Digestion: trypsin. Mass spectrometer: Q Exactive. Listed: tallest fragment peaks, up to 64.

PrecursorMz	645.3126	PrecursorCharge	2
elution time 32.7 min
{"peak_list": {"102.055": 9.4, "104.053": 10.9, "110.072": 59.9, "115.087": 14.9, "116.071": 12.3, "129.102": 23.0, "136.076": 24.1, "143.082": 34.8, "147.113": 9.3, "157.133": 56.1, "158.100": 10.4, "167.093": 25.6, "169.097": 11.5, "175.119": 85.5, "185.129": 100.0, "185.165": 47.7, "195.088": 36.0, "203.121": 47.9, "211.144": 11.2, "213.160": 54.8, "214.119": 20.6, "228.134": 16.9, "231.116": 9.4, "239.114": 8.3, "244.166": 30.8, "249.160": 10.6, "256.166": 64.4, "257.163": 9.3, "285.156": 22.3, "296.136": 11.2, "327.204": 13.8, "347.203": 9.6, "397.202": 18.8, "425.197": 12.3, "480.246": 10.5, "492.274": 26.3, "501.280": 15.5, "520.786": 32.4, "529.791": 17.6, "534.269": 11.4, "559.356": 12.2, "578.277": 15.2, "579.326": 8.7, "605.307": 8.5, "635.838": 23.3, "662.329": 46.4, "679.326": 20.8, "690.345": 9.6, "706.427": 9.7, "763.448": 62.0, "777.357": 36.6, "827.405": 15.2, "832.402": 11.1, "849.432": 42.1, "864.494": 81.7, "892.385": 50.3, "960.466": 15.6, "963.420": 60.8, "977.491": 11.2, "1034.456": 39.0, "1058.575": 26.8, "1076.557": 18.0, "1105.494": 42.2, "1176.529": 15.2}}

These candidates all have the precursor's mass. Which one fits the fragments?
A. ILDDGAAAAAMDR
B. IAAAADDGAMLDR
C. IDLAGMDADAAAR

B; IAAAADDGAMLDR.

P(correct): 99%
Matched peaks: {"y1+": 175.119, "y4+": 534.269, "y5+": 605.307, "y6+": 662.329, "y7+": 777.357, "y8+": 892.385, "y9+": 963.420, "y10+": 1034.456, "y11+": 1105.494, "y12+": 1176.529, "b2+": 185.129, "b3+": 256.166, "b4+": 327.204, "a2+": 157.133, "internal AAA": 214.119, "internal AAAA": 285.156, "imm(M)": 104.053}
Further peaks fit a co-eluting peptide: IVVQGITGSEGTK (2+), giving y1+ 147.113, b2+ 213.160, y6+ 578.277, y7+ 679.326, y9+ 849.432, y10+ 977.491, y11+ 1076.557